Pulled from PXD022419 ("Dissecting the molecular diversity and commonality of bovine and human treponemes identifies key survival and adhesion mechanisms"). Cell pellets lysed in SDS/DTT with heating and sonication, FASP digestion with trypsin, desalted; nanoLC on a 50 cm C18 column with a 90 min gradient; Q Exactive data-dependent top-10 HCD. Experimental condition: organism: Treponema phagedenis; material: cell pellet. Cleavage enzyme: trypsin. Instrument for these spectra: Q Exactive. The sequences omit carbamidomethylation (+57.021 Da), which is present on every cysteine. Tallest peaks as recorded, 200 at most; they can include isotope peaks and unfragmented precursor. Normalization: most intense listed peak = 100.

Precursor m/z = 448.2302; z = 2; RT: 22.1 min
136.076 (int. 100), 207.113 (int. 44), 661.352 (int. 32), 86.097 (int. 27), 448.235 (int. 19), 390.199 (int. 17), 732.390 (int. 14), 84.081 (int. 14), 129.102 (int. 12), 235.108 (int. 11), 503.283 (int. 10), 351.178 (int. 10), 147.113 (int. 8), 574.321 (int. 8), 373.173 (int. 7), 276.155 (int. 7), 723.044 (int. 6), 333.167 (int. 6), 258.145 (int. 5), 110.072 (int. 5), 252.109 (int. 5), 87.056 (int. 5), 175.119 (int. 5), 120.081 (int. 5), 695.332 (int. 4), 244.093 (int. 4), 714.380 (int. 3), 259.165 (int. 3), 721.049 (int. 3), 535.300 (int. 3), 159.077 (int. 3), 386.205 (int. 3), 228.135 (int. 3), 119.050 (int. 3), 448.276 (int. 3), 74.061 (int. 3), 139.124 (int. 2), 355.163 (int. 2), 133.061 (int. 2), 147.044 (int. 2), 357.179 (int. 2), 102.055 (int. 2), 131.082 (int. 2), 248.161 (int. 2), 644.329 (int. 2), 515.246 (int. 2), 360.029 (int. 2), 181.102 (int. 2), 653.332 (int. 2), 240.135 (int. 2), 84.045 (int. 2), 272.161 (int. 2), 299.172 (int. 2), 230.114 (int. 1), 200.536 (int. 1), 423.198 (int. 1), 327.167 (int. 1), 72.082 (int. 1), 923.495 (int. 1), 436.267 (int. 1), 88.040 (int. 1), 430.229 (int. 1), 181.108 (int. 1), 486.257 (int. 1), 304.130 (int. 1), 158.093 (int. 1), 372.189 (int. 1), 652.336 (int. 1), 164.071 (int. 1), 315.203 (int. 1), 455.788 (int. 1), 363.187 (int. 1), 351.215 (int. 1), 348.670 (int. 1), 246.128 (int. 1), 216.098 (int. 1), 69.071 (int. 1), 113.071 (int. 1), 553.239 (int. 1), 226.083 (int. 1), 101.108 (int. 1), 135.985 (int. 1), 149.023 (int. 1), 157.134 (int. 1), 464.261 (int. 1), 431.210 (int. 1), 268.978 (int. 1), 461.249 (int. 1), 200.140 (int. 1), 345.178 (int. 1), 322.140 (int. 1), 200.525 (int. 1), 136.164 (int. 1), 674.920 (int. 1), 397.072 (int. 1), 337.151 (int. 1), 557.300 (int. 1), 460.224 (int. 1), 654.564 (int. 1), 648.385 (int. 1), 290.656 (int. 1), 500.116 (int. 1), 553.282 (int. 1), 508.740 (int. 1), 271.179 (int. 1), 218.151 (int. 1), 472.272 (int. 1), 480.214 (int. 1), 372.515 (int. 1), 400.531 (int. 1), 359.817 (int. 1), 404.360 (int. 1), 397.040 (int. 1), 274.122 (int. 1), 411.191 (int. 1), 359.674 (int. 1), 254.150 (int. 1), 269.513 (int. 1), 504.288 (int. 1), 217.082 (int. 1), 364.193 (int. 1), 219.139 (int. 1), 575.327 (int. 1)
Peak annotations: 147.11 y1 +K | 276.16 y2 +E | 390.20 y3 +N | 503.28 y4 +L | 574.32 y5 +A | 661.35 y6 +S | 732.39 y7 +A | 235.11 b2 +YA | 322.14 b3 +S | 129.10 y1-H2O | 258.15 y2-H2O | 372.19 y3-H2O | 373.17 y3-NH3 | 486.26 y4-NH3 | 644.33 y6-NH3 | 714.38 y7-H2O | 304.13 b3-H2O | 207.11 a2 | 131.08 int. AS-CO | 159.08 int. AS | 200.14 int. LN-CO | 216.10 int. NE-CO | 226.08 int. NE-H2O | 228.14 int. LN | 230.11 int. ASA | 244.09 int. NE | 254.15 int. SAL-H2O | 272.16 int. SAL | 299.17 int. ALN | 357.18 int. LNE | 386.21 int. SALN | 84.05 immonium E-H2O | 84.08 immonium K-NH3 | 86.10 immonium L/I | 87.06 immonium N | 101.11 immonium K | 102.06 immonium E | 136.08 immonium Y | 504.29 y4 isotope | 575.33 y5 isotope
Candidate: YASALNEK (99%)
Modifications: none
Chemical formula: C39H62N10O14
Theoretical neutral mass: 894.4447 Da
Matched intensity: 72%
Backbone bonds with an ion: 7 of 7
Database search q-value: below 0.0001
Protein: OmpA family protein (FUT82_08765, A0A0B7GWQ9)
Neutral mass: 894.446 Da